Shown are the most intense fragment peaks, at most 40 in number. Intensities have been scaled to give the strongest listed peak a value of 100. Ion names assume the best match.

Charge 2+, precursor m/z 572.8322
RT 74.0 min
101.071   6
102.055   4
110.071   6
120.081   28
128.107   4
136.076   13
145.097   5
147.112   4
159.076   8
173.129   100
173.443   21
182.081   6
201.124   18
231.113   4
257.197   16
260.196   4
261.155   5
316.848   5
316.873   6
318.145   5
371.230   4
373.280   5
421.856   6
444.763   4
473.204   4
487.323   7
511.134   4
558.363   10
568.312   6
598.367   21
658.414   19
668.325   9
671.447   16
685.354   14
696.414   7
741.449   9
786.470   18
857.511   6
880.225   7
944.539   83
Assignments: 147.112 [y1 +K], 260.196 [y2 +L], 373.280 [y3 +L], 487.323 [y4 +N], 558.363 [y5 +A], 671.447 [y6 +L], 786.470 [y7 +D], 857.511 [y8 +A], 944.539 [y9 +S], 201.124 [b2 +TV], 173.129 [a2], 159.076 [int. SA]
Possible sequences:
1) TVSADLANLLK 99%
PTMs: none | Chemical formula: C50H89N13O17 | Theoretical neutral mass: 1143.6499 Da | Intensity explained: 53% | Cleavages seen: 9 of 10 | Protein's organism: Homo sapiens | Neutral mass: 1143.650 Da

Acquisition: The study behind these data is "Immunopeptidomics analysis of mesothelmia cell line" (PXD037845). Source species: Homo sapiens. Cryomilled cells lysed in IGEPAL buffer; HLA-I complexes captured with W6/32 antibody, eluted with 10% acetic acid, RP-HPLC fractionated into 48 fractions concatenated to 10; nanoLC C18 Orbitrap Fusion DDA, HCD, no enzyme. Note that the peptides were measured with no protease digestion. Run on Orbitrap Fusion.